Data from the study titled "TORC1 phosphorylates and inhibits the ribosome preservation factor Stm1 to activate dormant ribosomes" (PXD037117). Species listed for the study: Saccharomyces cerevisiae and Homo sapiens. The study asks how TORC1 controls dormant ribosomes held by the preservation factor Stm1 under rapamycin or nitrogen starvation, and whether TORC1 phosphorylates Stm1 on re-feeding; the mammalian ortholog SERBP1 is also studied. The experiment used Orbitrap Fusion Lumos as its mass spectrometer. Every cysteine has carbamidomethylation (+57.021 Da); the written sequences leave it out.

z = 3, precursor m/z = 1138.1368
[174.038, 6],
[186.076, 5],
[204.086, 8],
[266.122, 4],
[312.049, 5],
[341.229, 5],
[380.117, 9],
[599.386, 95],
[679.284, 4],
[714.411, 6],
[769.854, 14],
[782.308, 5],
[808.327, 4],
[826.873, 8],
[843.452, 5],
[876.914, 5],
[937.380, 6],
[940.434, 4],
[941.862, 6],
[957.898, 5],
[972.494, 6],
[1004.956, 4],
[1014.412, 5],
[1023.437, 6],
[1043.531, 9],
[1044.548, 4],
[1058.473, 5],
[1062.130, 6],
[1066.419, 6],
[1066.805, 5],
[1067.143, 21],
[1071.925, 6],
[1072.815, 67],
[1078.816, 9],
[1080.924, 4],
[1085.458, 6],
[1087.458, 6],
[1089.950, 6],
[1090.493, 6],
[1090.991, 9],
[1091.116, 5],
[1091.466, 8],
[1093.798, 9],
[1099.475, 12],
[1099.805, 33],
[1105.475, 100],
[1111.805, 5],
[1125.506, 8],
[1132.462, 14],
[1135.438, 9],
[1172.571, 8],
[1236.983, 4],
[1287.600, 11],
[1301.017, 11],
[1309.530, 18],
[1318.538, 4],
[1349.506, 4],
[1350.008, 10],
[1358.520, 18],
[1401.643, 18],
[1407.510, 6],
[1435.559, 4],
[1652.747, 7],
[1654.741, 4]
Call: AIRS[Phospho]GNEEES[Phospho]GNEQVNHNDEAEEDPLLTR (99%)
PTMs: phosphorylation on S4 and phosphorylation on S10
Calculated monoisotopic mass: 3411.3889 Da
Precursor error: -0.1 ppm
Explained intensity: 58%
Bond coverage: 18 of 28
Order not shown by the fragments: A1-R3, S4-N6, G11-N12, Q14-V15, P25-R29
Assignments: 1105.475 -> parent-H3PO4+++ | 599.386 -> y5 | 1358.520 -> b24-H3PO4++ | 1401.643 -> y12 | 1132.462 -> parent-NH3+++ | 769.854 -> y13++ | 1287.600 -> y11 | 1301.017 -> b23-H3PO4++ | 1350.008 -> b23++ | 1090.991 -> y19++ 13C | 1043.531 -> y9 | 1135.438 -> b10-H3PO4 | 1172.571 -> y10 | 826.873 -> y14++ | 1652.747 -> y14 | 972.494 -> y8 | 1090.493 -> y19++ | 937.380 -> b8 | 714.411 -> y6 | 1407.510 -> b24++ | 1066.419 -> b9 | 1071.925 -> b19-H3PO4++ | 1014.412 -> b18-H3PO4++ | 341.229 -> b3 | 843.452 -> y7 | 782.308 -> b14-H3PO4++ | 1004.956 -> y17++ | 808.327 -> b7 | 1435.559 -> b13-H3PO4 | 679.284 -> b6 | 940.434 -> y16++ | 1044.548 -> y9 13C